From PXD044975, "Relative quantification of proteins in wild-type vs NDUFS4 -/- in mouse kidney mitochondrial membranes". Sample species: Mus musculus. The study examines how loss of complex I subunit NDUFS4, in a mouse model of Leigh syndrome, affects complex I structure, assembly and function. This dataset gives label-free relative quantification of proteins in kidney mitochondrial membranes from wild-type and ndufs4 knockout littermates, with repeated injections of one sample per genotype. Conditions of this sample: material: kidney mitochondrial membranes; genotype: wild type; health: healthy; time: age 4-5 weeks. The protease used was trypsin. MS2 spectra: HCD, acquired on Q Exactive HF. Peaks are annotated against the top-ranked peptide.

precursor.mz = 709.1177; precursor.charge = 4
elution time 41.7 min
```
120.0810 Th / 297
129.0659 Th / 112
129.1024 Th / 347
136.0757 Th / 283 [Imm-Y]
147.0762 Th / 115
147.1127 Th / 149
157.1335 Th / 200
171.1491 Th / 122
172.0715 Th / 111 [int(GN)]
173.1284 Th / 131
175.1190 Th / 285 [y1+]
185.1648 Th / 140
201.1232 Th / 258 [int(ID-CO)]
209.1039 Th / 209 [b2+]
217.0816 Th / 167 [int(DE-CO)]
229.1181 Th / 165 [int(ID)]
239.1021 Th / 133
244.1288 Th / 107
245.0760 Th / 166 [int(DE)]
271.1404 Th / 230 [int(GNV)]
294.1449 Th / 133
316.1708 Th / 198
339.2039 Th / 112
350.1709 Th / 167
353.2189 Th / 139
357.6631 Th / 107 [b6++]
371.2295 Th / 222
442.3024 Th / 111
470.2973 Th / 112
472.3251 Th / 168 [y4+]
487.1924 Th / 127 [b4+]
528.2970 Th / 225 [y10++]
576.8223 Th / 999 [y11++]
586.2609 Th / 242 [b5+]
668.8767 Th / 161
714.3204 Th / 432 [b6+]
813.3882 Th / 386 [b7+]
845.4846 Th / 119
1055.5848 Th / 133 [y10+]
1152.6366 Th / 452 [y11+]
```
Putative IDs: {"AHYDVQVIDEQGNVLPPGKEGDIAIR": "90%"}
Modified residues: none; Molecular formula: C124H197N35O41; Calculated monoisotopic mass: 2832.4406 Da; Precursor mass error: +0.4 ppm; Share of listed intensity explained: 61%; Cleavages seen: 9 of 25; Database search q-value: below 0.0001; Protein match: Acyl-coenzyme A synthetase ACSM2, mitochondrial (Acsm2, Q8K0L3); Species: Mus musculus; Specificity: one end was not made by the enzyme